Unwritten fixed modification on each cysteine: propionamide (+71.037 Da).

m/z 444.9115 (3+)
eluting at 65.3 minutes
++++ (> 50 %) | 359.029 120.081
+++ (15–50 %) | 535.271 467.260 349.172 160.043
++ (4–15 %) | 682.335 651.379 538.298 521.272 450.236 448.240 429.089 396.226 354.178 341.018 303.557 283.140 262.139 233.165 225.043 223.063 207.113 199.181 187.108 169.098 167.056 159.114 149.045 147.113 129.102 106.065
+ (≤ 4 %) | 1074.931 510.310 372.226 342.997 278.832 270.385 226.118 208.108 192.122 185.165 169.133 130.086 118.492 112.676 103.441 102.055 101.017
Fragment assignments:
| m/z | ion |
|---|---|
| 120.081 | Imm-F |
| 129.102 | y1-18 |
| 130.086 | y1-17 |
| 147.113 | y1 |
| 159.114 | internal SV-28 |
| 169.098 | b2 |
| 187.108 | internal SV |
| 208.108 | b3-18 |
| 226.118 | b3 |
| 262.139 | y2 |
| 283.140 | internal PGQ |
| 349.172 | y3 |
| 354.178 | b4 |
| 396.226 | internal PGQL |
| 448.240 | y4 |
| 450.236 | b5-17 |
| 467.260 | b5 |
| 521.272 | b6-17 |
| 535.271 | y5 |
| 538.298 | b6 |
| 651.379 | b7 |
| 682.335 | y6 |
Proposed sequence: APGQLALFSVSDK, 0.99
Modifications: none; Elemental formula: C60H97N15O19; Monoisotopic mass: 1331.7085 Da; Share of listed intensity explained: 54%; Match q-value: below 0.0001; Measured neutral mass: 1331.713 Da

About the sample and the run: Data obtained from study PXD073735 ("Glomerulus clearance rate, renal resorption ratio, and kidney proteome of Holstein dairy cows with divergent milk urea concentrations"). The sample material stems from Bos taurus. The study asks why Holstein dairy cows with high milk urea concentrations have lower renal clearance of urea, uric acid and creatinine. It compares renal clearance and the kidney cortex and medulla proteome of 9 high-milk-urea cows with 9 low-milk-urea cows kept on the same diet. Digestion: trypsin. Instrument of acquisition: Q Exactive HF.